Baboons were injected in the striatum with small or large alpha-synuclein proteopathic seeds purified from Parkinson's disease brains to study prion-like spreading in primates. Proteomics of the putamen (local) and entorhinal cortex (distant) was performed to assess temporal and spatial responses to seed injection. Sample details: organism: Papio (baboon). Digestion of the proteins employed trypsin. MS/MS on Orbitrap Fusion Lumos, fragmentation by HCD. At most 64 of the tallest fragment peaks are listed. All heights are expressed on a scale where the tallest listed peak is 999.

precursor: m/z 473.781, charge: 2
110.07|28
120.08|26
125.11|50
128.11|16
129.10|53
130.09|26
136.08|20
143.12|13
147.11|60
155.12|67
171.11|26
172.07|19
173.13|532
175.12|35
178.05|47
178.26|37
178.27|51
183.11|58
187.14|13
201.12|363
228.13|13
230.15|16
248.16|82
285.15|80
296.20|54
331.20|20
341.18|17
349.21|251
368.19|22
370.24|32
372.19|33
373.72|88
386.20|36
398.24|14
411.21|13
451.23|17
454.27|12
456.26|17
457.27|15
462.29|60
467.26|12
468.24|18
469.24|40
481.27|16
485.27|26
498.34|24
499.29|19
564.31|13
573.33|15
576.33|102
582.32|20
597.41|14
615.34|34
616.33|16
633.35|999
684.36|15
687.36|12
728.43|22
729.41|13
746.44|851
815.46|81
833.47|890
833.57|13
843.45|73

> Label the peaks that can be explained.
147.11 y1+ +K, 248.16 y2+ +T, 349.21 y3+ +T, 462.29 y4+ +I, 576.33 y5+ +N, 633.35 y6+ +G, 746.44 y7+ +I, 373.72 y7++, 833.47 y8+ +S, 201.12 b2+ +LS, 485.27 b5+ +IGN, 129.10 y1-H2O+, 130.09 y1-NH3+, 230.15 y2-H2O+, 331.20 y3-H2O+, 615.34 y6-H2O+, 616.33 y6-NH3+, 728.43 y7-H2O+, 729.41 y7-NH3+, 815.46 y8-H2O+, 183.11 b2-H2O+, 296.20 b3-H2O+, 467.26 b5-H2O+, 468.24 b5-NH3+, 173.13 a2+, 457.27 a5+, 143.12 internal IG-CO, 171.11 internal IG, 172.07 internal GN, 228.13 internal NI, 285.15 internal IGN, 372.19 internal SIGN, 386.20 internal GNIT, 398.24 internal IGNI

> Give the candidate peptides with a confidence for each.
LSIGNITTK
Confidence in the match: 99%

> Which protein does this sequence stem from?
Adaptin ear-binding coat-associated protein 1 (NECAP1, A0A096N505, Papio anubis), residues 161 to 169.

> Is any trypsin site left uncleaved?
The peptide contains none.